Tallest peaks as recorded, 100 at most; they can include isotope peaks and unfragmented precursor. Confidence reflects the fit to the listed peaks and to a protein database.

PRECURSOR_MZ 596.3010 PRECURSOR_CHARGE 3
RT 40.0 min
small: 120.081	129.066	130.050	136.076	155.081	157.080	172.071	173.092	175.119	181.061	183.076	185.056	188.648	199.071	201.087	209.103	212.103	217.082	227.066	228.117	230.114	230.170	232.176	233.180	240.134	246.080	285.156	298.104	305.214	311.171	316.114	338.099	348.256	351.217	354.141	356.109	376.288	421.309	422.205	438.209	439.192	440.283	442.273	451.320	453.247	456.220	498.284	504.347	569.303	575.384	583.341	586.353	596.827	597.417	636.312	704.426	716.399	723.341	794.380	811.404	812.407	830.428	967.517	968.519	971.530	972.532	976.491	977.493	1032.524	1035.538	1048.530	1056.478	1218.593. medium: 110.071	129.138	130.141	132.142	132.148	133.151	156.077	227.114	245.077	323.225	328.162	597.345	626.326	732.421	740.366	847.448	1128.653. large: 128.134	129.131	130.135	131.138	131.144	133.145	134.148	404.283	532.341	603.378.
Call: [TMTpro]-VQAEDEANGLQTAH (99%)
Modifications: a TMTpro tag on the N-terminus
Elemental formula: C68[13C]7H120N20[15N]2O28
Calculated mass: 1785.8818 Da
Intensity explained: 84%
Bond coverage: 13 of 13
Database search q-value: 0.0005
Neutral mass: 1785.881 Da
Cleavage: one end was not made by the enzyme
What each peak is:
532.341  b2
404.283  b1
603.378  b3
134.148  reporter ion
128.134  reporter ion
130.135  reporter ion
131.144  reporter ion
129.131  reporter ion
131.138  reporter ion
133.145  reporter ion
129.138  reporter ion
130.141  reporter ion
132.148  reporter ion
133.151  reporter ion
132.142  reporter ion
847.448  b5
156.077  y1
732.421  b4
110.071  imm. H
245.077  ED internal
328.162  y3
740.366  y7
626.326  y6
227.114  y2
376.288  a1
305.214  tag ion
439.192  y4-NH3
456.220  y4
316.114  AED internal
201.087  AE internal
227.066  ED-H2O internal
586.353  b3-NH3
438.209  y4-H2O
1218.593  b9
575.384  a3
504.347  a2
723.341  y7-NH3
569.303  y5
155.081  TA-H2O internal
157.080  y1 M+1
217.082  ED-CO internal
172.071  NG internal
704.426  a4
976.491  b6
173.092  TA internal
183.076  AE-H2O internal
285.156  y5 2+
246.080  ED internal M+1
811.404  y8
794.380  y8-NH3
212.103  QT-H2O internal
830.428  b5-NH3
298.104  AED-H2O internal
209.103  y2-H2O
228.117  y2 M+1
230.114  QT internal

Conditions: Species of origin: Rattus norvegicus. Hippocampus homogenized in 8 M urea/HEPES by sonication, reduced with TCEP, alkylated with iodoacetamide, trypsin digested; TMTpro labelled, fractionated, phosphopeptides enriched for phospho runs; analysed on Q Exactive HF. Sample details: material: hippocampus; time: aged (70 weeks old at start); tmt mix: ethanol gavage and water gavage rats; fraction: 5. Cleaved with trypsin. Note that the instrument was Q Exactive HF.